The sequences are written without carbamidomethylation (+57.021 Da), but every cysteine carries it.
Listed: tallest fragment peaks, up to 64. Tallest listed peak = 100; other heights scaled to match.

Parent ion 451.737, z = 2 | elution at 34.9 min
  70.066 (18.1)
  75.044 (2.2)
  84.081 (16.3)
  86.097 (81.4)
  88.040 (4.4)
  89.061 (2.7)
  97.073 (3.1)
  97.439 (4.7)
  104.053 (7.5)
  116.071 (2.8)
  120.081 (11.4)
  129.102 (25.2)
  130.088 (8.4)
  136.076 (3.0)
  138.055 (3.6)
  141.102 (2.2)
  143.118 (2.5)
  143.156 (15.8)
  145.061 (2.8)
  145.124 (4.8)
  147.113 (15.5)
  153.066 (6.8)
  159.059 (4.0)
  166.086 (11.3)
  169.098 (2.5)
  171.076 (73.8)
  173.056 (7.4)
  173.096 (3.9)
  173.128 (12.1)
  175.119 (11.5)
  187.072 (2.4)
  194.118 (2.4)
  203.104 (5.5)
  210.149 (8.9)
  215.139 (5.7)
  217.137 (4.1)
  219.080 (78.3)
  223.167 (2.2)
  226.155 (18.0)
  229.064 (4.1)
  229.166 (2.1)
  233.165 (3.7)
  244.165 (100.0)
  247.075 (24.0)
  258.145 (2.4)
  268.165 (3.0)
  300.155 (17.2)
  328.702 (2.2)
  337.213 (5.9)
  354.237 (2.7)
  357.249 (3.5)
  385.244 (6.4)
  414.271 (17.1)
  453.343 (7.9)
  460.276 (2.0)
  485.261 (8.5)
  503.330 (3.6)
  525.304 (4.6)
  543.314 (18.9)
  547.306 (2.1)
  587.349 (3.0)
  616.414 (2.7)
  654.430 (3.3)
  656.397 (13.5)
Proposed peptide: DMIEGLPK, 0.99
Modifications: none
Cleavages seen: 6 of 7
Measured neutral mass: 901.459 Da
Stretches of unproven order: D1-M2
Peaks accounted for: 147.113 y1 +K, 244.165 y2 +P, 357.249 y3 +L, 414.271 y4 +G, 543.314 y5 +E, 656.397 y6 +I, 328.702 y6(2+), 247.075 b2 +DM, 129.102 y1-H2O, 130.088 y1-NH3, 226.155 y2-H2O, 525.304 y5-H2O, 229.064 b2-H2O, 88.040 a1, 219.080 a2, 187.072 internal EG, 268.165 internal GLP, 300.155 internal IEG, 70.066 imm. P, 84.081 imm. K-NH3, 86.097 imm. L/I, 104.053 imm. M

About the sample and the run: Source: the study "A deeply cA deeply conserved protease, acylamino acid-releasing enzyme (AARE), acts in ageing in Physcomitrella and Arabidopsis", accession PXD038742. Experimental condition: organism: Physcomitrella patens. Cleaved with trypsin. Acquisition was done on Q Exactive.